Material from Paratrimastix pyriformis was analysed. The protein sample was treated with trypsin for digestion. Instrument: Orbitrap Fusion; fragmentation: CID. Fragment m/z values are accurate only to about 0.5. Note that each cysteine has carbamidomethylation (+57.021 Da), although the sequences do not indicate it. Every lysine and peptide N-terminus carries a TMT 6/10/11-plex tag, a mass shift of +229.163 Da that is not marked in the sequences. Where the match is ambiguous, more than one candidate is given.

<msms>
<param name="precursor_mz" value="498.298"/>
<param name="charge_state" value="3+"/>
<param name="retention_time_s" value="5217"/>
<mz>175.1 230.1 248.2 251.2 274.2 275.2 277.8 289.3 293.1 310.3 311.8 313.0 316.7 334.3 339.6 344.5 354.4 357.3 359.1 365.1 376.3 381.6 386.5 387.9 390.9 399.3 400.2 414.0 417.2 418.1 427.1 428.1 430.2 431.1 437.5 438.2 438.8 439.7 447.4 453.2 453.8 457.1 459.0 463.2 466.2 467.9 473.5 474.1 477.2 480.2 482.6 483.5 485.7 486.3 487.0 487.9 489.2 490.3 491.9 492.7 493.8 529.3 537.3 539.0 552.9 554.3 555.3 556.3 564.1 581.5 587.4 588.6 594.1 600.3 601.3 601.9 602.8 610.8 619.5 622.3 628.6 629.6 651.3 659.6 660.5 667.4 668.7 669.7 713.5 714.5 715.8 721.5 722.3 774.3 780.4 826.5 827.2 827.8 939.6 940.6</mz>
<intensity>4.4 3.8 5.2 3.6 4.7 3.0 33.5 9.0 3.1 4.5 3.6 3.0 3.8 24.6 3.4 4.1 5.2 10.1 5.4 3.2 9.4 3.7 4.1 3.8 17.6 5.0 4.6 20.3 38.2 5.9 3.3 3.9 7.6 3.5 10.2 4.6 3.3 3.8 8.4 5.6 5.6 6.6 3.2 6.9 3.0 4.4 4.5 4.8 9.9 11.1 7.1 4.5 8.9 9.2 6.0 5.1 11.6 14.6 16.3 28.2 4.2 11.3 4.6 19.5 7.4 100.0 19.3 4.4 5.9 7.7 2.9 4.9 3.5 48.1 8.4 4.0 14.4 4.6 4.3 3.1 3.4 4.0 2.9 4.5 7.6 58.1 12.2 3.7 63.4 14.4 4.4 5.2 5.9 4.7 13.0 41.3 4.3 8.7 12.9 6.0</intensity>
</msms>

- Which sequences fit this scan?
  EAVALLLHQNR
How sure: very high, 99%

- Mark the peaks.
  175.1: y1 | 277.8: y4^2 | 334.3: y5^2 | 357.3: b5^2 | 390.9: y6^2 | 414.0: b6^2 | 417.2: y3 | 418.1: y3 M+1 | 430.2: b2 | 447.4: y7^2 | 529.3: b3 | 539.0: b8^2 | 554.3: y4 | 555.3: y4 M+1 | 600.3: b4 | 601.3: b4 M+1 | 602.8: b9^2 | 667.4: y5 | 713.5: b5 | 714.5: b5 M+1 | 780.4: y6 | 826.5: b6 | 939.6: b7 | 940.6: b7 M+1

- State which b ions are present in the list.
  b2, b3, b4, b5, b6, b7, b8 and b9.

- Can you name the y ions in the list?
  y1, y3, y4, y5, y6 and y7.

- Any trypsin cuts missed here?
  None.